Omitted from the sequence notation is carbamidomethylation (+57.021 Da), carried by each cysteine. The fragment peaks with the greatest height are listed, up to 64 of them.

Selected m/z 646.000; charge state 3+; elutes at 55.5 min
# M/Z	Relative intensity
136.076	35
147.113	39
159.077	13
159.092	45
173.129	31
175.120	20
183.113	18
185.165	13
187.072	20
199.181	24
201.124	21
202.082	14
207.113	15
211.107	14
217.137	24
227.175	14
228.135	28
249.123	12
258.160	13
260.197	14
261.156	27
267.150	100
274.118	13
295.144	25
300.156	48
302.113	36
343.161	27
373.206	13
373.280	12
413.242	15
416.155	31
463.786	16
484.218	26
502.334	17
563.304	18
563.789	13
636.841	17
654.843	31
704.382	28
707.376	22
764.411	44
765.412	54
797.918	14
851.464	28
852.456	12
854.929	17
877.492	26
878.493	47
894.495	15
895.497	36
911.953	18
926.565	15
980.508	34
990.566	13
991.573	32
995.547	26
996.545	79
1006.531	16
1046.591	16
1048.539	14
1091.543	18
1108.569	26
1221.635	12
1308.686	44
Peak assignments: 147.11 y1 | 261.16 y2 | 502.33 y4 | 851.46 y7 | 980.51 y8 | 1108.57 y9 | 1221.64 y10 | 1308.69 y11 | 654.84 y11++ | 704.38 y12++ | 854.93 y14++ | 911.95 y15++ | 228.14 b2 | 343.16 b3 | 1091.54 y9-NH3 | 211.11 b2-NH3 | 416.16 internal NDW | 159.09 immonium W
Interpretation: INDWVSLQESFDKINK [0.99]
Formula: C87H134N22O28 | Monoisotopic mass: 1934.9738 Da | Share of listed intensity explained: 30% | Backbone bonds with an ion: 12 of 15 | Measured neutral mass: 1934.978 Da | Order taken from the database: S10-D12, K13-I14

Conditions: Enzymatic digestion was performed using trypsin. MS instrument: Q Exactive HF.